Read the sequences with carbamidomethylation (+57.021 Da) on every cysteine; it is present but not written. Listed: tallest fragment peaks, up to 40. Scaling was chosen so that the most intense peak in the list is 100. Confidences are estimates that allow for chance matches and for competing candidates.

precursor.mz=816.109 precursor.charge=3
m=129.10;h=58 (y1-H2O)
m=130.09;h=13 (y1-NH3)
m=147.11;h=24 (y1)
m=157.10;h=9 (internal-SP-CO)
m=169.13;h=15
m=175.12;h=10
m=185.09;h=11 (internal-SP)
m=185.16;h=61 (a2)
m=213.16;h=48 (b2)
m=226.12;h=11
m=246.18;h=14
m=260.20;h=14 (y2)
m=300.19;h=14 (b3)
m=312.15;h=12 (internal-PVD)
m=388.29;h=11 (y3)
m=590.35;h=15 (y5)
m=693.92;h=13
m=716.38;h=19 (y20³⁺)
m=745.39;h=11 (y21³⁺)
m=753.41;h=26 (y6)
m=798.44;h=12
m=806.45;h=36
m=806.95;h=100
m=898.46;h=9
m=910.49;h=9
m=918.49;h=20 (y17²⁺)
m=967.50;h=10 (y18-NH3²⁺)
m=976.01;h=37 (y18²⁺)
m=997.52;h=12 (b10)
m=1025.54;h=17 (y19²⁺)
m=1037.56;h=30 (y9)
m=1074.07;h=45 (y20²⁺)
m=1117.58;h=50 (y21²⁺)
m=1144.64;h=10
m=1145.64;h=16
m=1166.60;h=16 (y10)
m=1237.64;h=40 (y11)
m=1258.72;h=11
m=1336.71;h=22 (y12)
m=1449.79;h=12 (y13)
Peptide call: VLSPVDSGNKLVAEGNLYSDKIK
Estimated probability: 0.99
Other possibilities: none
Modified residues: none | Calculated mass: 2445.3115 Da | Cleavages seen: 15 of 22 | From protein: Spectrin beta chain, erythrocytic (SPTB, P11277) | Taxon: Homo sapiens | Precursor neutral mass: 2445.305 Da | Stretches of unproven order: V1-L2, S7-K10, G15-L17, S19-D20

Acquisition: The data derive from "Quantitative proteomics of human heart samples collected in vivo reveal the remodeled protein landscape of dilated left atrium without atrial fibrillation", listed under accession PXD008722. The sample derives from Homo sapiens. Sample conditions: material: right atrium biopsy; clinical group: mitral valve regurgitation; fraction: 12. Digested with trypsin. The spectra come from Q Exactive, and fragmentation was by HCD.